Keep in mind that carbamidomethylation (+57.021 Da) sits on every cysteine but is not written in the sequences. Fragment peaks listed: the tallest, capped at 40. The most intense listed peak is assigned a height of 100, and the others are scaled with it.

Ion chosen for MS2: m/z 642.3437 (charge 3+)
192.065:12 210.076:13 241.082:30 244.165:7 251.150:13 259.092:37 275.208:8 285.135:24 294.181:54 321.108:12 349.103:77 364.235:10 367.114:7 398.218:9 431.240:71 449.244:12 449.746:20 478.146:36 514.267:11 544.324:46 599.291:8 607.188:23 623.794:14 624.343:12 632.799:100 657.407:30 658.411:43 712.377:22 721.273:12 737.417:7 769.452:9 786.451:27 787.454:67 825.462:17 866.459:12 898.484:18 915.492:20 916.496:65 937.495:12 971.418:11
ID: AAHFTALLYAEIYADKK - very likely
Chemical formula: C91H137N21O25; Theoretical neutral mass: 1924.0094 Da; Intensity explained: 8%; Bonds covered: 7 of 16; Protein's organism: Homo sapiens; Cleavage: one end was not made by the enzyme; Order not fixed by the main ion series: A1-A6, I12-D15
Annotated peaks:
192.065 12 ?
210.076 13 ?
241.082 30 ?
244.165 7 ?
251.150 13 ?
259.092 37 ?
275.208 8 y2
285.135 24 ?
294.181 54 ?
321.108 12 ?
349.103 77 ?
364.235 10 ?
367.114 7 ?
398.218 9 ?
431.240 71 ?
449.244 12 ?
449.746 20 ?
478.146 36 ?
514.267 11 ?
544.324 46 ?
599.291 8 b6
607.188 23 ?
623.794 14 ?
624.343 12 ?
632.799 100 ?
657.407 30 ?
658.411 43 ?
712.377 22 b7
721.273 12 ?
737.417 7 y6
769.452 9 ?
786.451 27 ?
787.454 67 ?
825.462 17 b8
866.459 12 y7
898.484 18 ?
915.492 20 ?
916.496 65 ?
937.495 12 y8
971.418 11 ?

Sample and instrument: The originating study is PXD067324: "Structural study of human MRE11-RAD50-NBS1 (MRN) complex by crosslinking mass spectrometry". The specimen is from Homo sapiens. Sample details: material: purified recombinant MRN complex with ATM and DNA; strain: Expi293F (expression host); treatment: BS3 crosslinking with 80 bp dsDNA, ATP and ATM; extract: in-gel trypsin digest. Proteins were digested with trypsin. The measurements were made on Orbitrap Exploris 480. Fragment m/z values are singly charged equivalents where a charge could be assigned, and as recorded otherwise.